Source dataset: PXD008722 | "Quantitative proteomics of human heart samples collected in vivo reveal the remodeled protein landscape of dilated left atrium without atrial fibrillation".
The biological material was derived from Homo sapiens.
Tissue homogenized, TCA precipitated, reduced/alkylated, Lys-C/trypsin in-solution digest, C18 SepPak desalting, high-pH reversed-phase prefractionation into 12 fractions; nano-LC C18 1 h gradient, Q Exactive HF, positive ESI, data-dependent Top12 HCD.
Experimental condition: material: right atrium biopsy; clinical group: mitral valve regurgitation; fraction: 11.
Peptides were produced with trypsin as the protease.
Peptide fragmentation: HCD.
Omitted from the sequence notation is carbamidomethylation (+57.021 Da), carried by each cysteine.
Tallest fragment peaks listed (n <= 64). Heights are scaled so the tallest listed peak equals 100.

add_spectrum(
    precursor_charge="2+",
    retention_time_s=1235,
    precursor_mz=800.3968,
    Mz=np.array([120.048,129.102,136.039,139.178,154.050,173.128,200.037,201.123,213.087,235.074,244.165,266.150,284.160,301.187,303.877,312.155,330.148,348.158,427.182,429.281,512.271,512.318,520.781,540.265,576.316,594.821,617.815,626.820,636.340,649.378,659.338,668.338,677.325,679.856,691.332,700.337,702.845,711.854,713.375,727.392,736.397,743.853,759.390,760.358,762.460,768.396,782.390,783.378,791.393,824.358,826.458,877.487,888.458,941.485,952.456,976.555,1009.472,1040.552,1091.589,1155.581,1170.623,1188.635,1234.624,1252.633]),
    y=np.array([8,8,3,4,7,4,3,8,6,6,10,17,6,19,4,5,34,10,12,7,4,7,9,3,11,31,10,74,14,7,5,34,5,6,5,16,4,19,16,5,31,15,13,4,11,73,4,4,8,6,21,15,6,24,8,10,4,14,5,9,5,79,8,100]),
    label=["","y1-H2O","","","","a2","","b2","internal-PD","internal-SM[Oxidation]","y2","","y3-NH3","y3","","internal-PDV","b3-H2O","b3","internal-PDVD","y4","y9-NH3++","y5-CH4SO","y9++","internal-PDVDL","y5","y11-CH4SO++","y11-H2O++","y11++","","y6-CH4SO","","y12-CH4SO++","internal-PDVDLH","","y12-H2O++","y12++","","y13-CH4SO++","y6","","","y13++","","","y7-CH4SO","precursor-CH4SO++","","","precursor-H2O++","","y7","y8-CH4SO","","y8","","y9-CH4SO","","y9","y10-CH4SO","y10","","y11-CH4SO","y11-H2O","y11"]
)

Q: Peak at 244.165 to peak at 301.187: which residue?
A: The gap comes to 57.022. The residue that fits is glycine (G), residue mass 57.021.

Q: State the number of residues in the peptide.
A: Length: 14 residues.

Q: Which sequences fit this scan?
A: {"ISM[Oxidation]PDVDLHM[Oxidation]KGPK": 0.99}